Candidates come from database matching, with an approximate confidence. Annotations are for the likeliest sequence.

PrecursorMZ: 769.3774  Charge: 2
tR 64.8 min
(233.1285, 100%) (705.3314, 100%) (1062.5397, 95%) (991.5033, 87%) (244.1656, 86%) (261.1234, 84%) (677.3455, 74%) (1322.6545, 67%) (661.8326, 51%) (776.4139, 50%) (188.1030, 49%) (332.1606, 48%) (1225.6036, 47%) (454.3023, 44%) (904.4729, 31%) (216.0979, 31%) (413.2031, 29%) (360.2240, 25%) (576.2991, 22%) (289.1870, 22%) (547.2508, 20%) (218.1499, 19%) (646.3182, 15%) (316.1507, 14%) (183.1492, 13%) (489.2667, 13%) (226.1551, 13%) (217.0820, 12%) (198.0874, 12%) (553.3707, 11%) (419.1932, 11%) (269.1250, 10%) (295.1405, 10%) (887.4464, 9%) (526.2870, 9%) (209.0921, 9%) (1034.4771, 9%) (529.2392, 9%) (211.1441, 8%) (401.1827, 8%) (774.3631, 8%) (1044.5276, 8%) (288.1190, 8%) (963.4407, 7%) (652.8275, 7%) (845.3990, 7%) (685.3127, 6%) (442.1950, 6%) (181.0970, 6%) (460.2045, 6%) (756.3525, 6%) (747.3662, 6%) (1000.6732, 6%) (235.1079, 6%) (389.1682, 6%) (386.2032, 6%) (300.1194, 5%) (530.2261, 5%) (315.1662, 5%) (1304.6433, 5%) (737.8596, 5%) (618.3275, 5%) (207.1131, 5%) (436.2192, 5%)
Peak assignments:
a2 188.1030
b2-H2O 198.0874
YA-CO internal 207.1131
b2 216.0979
SE internal 217.0820
y2 218.1499
PY-CO internal 233.1285
YA internal 235.1079
PY internal 261.1234
SEA internal 288.1190
y3 289.1870
b3-H2O 295.1405
SQV internal 315.1662
PYA internal 332.1606
y4 360.2240
ASQV internal 386.2032
TSEA internal 389.1682
PYAS internal 419.1932
y5 489.2667
b5-H2O 529.2392
b5-NH3 530.2261
b5 547.2508
y6 576.2991
PYASQV internal 646.3182
y13-H2O++ 652.8275
y13++ 661.8326
y7 677.3455
y8 776.4139
y9-NH3 887.4464
y9 904.4729
y10 991.5033
y11-H2O 1044.5276
y11 1062.5397
y12 1225.6036
y13-H2O 1304.6433
y13 1322.6545
Peptide: NTPYASQVTSEAAAK, firm
Elemental formula: C65H104N18O25
Calculated monoisotopic mass: 1536.7420 Da
Mass error: -1.1 ppm
Bond coverage: 12 of 14
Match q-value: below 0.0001
From protein: Small ribosomal subunit protein uS11 (rpsK, Q8KAJ6)
Neutral mass: 1536.740 Da
Order taken from the database: N1-T2, A14-K15

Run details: Sample source (organism): Chlorobaculum tepidum TLS. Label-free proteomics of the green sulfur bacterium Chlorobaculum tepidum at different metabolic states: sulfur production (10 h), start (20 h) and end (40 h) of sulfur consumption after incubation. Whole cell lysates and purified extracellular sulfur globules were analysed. Sample details: material: whole cell lysate; time: 20 hours post incubation. The peptides result from digestion with trypsin. The technique used to fragment the peptides was HCD.